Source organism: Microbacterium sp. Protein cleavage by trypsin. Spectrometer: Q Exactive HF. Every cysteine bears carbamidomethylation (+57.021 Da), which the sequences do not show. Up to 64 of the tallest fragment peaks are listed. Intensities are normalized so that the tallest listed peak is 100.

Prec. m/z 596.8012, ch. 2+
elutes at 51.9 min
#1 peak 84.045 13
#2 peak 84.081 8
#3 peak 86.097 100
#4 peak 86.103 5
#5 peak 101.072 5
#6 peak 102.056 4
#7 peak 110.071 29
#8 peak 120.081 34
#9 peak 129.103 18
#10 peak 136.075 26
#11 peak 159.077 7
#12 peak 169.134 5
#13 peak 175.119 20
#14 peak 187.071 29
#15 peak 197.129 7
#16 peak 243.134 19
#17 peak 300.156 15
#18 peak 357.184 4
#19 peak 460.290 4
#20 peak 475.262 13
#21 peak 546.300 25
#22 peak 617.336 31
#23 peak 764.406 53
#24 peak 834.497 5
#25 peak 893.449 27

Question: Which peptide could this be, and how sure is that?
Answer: DALEFAATAQR [0.99]

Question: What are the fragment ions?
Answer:
ion	m/z
Imm-L/I	86.097
y7	764.406
Imm-F	120.081
y6	617.336
b2	187.071
y8	893.449
y5	546.300
y1	175.119
int. LE	243.134
b3	300.156
Imm-E-H2O	84.045
y4	475.262
a2	159.077
Imm-Q	101.072
y3-NH3	357.184
Imm-E	102.056

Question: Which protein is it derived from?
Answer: Carboxylic ester hydrolase (F6W70_01800, A0AAD3ZYP7, Microbacterium maritypicum), residues 70 to 80 (other genes whose proteins hold it: 1).

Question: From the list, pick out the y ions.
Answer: y1, y4, y5, y6, y7 and y8.

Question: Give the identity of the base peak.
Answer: The peak at m/z 86.097 is the ion Imm-L/I, which here means the immonium ion of leucine or isoleucine.